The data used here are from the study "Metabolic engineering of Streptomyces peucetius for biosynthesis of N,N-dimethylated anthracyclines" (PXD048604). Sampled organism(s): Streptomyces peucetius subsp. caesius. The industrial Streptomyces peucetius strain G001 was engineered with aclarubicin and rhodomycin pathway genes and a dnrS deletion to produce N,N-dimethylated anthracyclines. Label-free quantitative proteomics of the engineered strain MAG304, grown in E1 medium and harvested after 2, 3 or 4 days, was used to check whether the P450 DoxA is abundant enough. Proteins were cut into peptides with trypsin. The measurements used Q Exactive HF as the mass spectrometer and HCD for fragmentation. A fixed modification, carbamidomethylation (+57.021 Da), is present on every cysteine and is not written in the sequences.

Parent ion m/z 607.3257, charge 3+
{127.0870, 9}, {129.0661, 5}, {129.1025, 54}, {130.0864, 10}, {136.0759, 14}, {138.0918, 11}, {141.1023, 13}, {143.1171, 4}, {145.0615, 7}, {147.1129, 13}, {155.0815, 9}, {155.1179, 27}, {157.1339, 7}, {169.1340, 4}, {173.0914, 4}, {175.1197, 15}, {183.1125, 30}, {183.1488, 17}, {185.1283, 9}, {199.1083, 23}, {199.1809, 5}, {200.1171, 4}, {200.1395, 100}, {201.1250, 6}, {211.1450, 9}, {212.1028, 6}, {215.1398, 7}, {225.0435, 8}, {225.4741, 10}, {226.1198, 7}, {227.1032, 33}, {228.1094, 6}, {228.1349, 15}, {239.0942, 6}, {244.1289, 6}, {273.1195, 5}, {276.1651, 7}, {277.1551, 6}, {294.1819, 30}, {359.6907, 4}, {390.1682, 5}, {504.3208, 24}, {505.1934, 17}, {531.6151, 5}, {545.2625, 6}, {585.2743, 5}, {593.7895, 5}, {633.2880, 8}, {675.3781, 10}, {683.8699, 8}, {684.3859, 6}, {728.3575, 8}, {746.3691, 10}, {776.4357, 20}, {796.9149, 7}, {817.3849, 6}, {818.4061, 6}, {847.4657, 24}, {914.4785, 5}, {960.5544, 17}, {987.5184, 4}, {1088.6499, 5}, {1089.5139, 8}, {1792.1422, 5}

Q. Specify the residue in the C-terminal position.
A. That is lysine (K).

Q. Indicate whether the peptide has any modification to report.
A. Nope.

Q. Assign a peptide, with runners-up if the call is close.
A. NLPEYDKLATGNPIFK (99%)

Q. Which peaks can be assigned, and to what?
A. 129.1025 -> y1-18, 130.0864 -> y1-17, 136.0759 -> imm. Y, 147.1129 -> y1, 200.1395 -> a2, 228.1349 -> b2, 273.1195 -> internal TGN, 277.1551 -> y2-17, 294.1819 -> y2, 390.1682 -> internal PEY, 504.3208 -> y4, 505.1934 -> internal PEYD, 531.6151 -> y14^3, 633.2880 -> internal PEYDK, 675.3781 -> y6, 683.8699 -> y12^2, 746.3691 -> internal PEYDKL, 776.4357 -> y7, 796.9149 -> y14^2, 847.4657 -> y8, 960.5544 -> y9, 1088.6499 -> y10